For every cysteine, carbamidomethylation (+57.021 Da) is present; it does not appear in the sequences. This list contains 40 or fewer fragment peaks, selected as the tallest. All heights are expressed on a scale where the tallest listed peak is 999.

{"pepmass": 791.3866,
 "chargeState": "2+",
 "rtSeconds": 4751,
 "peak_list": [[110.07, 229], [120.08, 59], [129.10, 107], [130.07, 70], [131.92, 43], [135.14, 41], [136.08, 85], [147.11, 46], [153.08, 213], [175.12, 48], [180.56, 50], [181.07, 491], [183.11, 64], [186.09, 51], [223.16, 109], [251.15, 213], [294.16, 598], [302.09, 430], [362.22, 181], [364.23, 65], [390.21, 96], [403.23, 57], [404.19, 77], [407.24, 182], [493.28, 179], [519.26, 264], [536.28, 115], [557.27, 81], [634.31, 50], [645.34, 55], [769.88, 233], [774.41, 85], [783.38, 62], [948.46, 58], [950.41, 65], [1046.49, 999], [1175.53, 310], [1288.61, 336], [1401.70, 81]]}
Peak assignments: 175.12 (y1 +R); 1046.49 (y9); 1175.53 (y10 +E); 1288.61 (y11 +L); 1401.70 (y12 +L); 181.07 (b1 +(carb)-H); 294.16 (b2 +L); 407.24 (b3 +L); 536.28 (b4 +E); 153.08 (a1); 110.07 (Imm-H)
Match: (carb)-HLLEPDTVEWSGR
Reliability: 0.85
Other candidates: another sequence or form - 0.15
Modifications: carbamylation on the N-terminus
Molecular formula: C69H104N20O23
Mass error: +0.2 ppm
Matched intensity: 55%
Cleavages seen: 5 of 12
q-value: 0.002
Precursor neutral mass: 1580.759 Da
Order not fixed by the main ion series: P5-G12

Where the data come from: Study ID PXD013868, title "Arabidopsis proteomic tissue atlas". Source organism: Arabidopsis thaliana. Enzyme used for proteolysis: trypsin. Note that the data were acquired on Q Exactive HF with HCD fragmentation.